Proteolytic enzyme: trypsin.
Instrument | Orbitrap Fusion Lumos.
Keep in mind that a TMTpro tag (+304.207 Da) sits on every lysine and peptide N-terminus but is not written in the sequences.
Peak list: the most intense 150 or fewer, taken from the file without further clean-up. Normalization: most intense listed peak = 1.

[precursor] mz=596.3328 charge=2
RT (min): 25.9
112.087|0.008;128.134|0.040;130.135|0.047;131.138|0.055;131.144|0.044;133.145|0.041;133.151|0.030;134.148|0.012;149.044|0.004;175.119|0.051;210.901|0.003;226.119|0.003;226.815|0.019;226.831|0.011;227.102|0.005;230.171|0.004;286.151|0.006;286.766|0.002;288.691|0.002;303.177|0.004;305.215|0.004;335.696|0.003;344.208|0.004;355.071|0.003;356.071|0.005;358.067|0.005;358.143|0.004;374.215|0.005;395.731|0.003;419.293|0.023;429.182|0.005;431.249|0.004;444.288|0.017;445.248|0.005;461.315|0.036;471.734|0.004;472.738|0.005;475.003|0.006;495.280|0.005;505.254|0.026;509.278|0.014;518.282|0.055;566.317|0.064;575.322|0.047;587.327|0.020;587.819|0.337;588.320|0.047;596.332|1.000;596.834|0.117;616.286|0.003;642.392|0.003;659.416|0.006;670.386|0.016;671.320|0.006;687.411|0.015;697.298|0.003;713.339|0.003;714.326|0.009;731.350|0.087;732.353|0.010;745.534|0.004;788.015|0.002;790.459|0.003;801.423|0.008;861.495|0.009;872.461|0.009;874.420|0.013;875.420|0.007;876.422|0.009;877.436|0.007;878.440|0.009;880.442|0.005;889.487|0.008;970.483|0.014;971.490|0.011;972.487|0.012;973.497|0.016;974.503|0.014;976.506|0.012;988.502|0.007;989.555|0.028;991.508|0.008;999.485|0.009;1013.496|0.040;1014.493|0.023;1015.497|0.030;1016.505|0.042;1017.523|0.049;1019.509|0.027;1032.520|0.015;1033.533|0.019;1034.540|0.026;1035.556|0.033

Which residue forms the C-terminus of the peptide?
R = arginine.

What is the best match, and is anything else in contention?
RPEMAQR
Estimated confidence: very strong
Lower-ranked matches: none close

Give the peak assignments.
112.087 imm R-NH3, 128.134 tag reporter, 130.135 tag reporter, 131.138 tag reporter, 131.144 tag reporter, 133.145 tag reporter, 133.151 tag reporter, 134.148 tag reporter, 175.119 y1, 227.102 int(PE), 286.151 y2-NH3, 303.177 y2, 305.215 tag ion, 358.143 int(PEM), 374.215 y3, 429.182 int(PEMA), 445.248 b5(2+), 461.315 b1, 505.254 y4, 509.278 b6(2+), 587.327 p-H2O(2+), 587.819 p-NH3(2+), 588.320 p-NH3(2+)+i, 596.332 p(2+), 596.834 p(2+)+i, 616.286 y5-H2O, 659.416 a3, 670.386 b3-NH3, 687.411 b3, 713.339 y6-H2O, 714.326 y6-NH3, 731.350 y6, 732.353 y6+i, 801.423 b4-NH3, 861.495 a5, 872.461 b5-NH3, 889.487 b5

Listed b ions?
b1, b3, b5 and b6.

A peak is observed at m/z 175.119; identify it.
The peak at m/z 175.119 comes from y1, that is, the last residue (R), charge 1+.